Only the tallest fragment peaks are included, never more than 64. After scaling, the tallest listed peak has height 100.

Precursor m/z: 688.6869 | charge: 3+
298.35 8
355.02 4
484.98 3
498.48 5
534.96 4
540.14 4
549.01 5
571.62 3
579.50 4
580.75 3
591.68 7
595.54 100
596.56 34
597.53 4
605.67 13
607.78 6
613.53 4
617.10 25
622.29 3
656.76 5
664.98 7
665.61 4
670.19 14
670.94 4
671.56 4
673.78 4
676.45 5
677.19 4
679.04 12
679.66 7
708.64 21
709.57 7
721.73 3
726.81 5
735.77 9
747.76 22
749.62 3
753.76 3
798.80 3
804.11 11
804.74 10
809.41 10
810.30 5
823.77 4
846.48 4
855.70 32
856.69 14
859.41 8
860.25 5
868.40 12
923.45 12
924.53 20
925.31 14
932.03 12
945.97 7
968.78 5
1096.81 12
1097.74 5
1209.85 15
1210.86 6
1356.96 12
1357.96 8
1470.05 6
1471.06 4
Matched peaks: 595.54 (y4), 596.56 (y4 M+1), 855.70 (y6), 617.10 (y14 3+), 747.76 (y11 2+), 708.64 (y5 or b6), 924.53 (y14 2+), 1209.85 (b10), 670.19 (b11-H2O 2+ or y10-H2O 2+), 856.69 (y6 M+1), 605.67 (b10 2+), 679.04 (y10 2+ or b11 2+), 868.40 (y13 2+ or b14-H2O 2+), 1096.81 (b9), 1356.96 (y10 or b11), 804.11 (y12 2+), 735.77 (b12 2+), 298.35 (y4 2+), 1210.86 (b10 M+1), 1470.05 (b12), 968.78 (y7), 549.01 (b9 2+), 498.48 (y3), 1097.74 (b9 M+1), 823.77 (b7), 1471.06 (b12 M+1), 484.98 (y7 2+), 571.62 (b5)
Top candidate: SELQIHDSWLFLPWHR, probability 0.99
Elemental formula: C98H138N26O24 | Theoretical neutral mass: 2063.0377 Da | Precursor error: +0.6 ppm | Intensity explained: 68% | Cleavages seen: 8 of 15 | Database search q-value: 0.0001 | Neutral mass: 2063.039 Da

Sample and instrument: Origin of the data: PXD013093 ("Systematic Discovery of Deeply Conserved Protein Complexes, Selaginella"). Sample from Selaginella moellendorffii. The enzyme used for digestion was trypsin. Measured on Orbitrap Fusion Lumos. MS2 resolution: low (0.5 m/z tolerance).